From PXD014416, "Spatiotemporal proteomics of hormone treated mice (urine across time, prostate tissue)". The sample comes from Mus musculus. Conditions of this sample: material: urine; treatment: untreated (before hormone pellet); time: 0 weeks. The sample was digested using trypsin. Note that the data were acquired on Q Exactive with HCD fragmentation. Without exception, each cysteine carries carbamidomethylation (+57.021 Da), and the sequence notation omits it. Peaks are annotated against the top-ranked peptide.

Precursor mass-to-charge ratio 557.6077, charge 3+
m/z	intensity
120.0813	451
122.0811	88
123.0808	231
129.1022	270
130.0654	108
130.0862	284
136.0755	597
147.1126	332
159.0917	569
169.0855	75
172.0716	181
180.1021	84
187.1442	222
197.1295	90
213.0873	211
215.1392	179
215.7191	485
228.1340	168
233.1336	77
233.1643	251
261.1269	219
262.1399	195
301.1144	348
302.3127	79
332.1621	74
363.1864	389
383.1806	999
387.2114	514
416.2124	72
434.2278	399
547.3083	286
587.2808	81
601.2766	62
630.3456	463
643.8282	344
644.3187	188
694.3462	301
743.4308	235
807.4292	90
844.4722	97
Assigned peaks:
- 147.11: y1
- 262.14: y2
- 363.19: y3
- 434.23: y4
- 547.31: y5
- 694.35: y6
- 807.43: y7
- 228.13: b2
- 129.10: y1-H2O
- 130.09: y1-NH3
- 416.21: y4-H2O
- 630.35: y6-CH4SO
- 743.43: y7-CH4SO
- 844.47: y8-CH4SO
- 301.11: internal NGE
- 332.16: internal M[Oxidation]LA
- 136.08: immonium Y
- 159.09: immonium W
Plausible peptides: {"INGEWYTIM[Oxidation]LATDK": "99%"}
Mods: oxidation on M9
Formula: C75H115N17O24S
Mass error: -0.5 ppm
Matched intensity: 50%
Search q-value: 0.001
Protein: Major urinary protein 20 (Mup20, Q5FW60)
Protein's organism: Mus musculus
Precursor neutral mass: 1669.801 Da